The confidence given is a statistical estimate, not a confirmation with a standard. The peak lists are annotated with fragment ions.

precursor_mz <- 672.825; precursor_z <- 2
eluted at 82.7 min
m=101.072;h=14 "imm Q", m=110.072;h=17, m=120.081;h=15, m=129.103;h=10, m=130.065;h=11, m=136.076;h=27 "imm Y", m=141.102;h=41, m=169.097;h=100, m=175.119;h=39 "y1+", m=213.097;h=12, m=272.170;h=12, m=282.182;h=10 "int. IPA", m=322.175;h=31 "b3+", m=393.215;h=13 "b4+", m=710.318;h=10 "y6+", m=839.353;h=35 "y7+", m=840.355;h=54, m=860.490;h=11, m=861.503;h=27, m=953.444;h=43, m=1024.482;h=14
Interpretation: (pyro)-QIPAIEDEYAGR
Confidence: probable
Could also be: none
Formula: C59H89N15O21
Intensity explained: 33%
Precursor neutral mass: 1343.635 Da
Residues whose order the peaks leave open: Q1-P3, D7-G11

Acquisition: In terms of species, the sample is from Microbacterium sp. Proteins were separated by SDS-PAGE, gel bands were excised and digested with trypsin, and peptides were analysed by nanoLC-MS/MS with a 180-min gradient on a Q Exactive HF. Conditions of this sample: strain: HG3. Digestion of the proteins employed trypsin. Acquisition was done on Q Exactive HF.